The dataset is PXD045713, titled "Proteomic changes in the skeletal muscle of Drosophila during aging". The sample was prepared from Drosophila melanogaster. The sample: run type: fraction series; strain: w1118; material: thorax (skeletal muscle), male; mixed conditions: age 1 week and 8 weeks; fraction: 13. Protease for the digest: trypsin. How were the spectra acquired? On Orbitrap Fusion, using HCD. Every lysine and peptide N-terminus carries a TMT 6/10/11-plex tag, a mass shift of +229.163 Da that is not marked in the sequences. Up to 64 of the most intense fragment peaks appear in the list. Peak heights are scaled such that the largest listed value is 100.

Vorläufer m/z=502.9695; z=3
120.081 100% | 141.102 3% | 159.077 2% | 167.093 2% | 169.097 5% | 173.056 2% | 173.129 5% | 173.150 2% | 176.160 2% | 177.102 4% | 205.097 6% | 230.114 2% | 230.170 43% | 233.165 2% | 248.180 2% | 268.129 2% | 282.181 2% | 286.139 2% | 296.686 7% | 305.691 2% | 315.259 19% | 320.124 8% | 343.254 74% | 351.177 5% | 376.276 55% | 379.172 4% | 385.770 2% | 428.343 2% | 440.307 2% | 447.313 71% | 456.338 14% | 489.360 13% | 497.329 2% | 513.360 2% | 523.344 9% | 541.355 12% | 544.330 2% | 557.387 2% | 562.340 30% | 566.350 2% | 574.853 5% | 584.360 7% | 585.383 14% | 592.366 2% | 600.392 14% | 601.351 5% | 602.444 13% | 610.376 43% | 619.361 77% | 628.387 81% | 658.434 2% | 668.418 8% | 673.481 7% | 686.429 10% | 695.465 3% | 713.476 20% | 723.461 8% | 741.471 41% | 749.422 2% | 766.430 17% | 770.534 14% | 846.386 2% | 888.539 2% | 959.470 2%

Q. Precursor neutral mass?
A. Computed: 1505.887 Da. Method: (m/z − 1.00728) × 3.

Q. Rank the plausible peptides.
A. LPTSLFGDAK
Certainty: 99%
Next best: none

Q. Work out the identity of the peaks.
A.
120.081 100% [F immonium] | 141.102 3% [n/a] | 159.077 2% [n/a] | 167.093 2% [n/a] | 169.097 5% [n/a] | 173.056 2% [int GD] | 173.129 5% [n/a] | 173.150 2% [n/a] | 176.160 2% [n/a] | 177.102 4% [int FG-CO] | 205.097 6% [int FG] | 230.114 2% [n/a] | 230.170 43% [intact tag] | 233.165 2% [n/a] | 248.180 2% [n/a] | 268.129 2% [int PTS-H2O] | 282.181 2% [n/a] | 286.139 2% [int PTS] | 296.686 7% [n/a] | 305.691 2% [n/a] | 315.259 19% [a1] | 320.124 8% [int FGD] | 343.254 74% [b1] | 351.177 5% [n/a] | 376.276 55% [y1] | 379.172 4% [n/a] | 385.770 2% [n/a] | 428.343 2% [n/a] | 440.307 2% [b2] | 447.313 71% [y2] | 456.338 14% [n/a] | 489.360 13% [n/a] | 497.329 2% [n/a] | 513.360 2% [a3] | 523.344 9% [b3-H2O] | 541.355 12% [b3] | 544.330 2% [y3-H2O] | 557.387 2% [n/a] | 562.340 30% [y3] | 566.350 2% [n/a] | 574.853 5% [n/a] | 584.360 7% [n/a] | 585.383 14% [n/a] | 592.366 2% [n/a] | 600.392 14% [a4] | 601.351 5% [y4-H2O] | 602.444 13% [n/a] | 610.376 43% [b4-H2O] | 619.361 77% [y4] | 628.387 81% [b4] | 658.434 2% [n/a] | 668.418 8% [n/a] | 673.481 7% [n/a] | 686.429 10% [n/a] | 695.465 3% [n/a] | 713.476 20% [a5] | 723.461 8% [b5-H2O] | 741.471 41% [b5] | 749.422 2% [n/a] | 766.430 17% [y5] | 770.534 14% [n/a] | 846.386 2% [n/a] | 888.539 2% [b6] | 959.470 2% [n/a]

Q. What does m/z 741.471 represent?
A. For m/z 741.471, the assignment is b5: the first 5 residues (LPTSL), charge 1+.

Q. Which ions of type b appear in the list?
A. b1, b2, b3, b4, b5 and b6.

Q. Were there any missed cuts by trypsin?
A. There are none.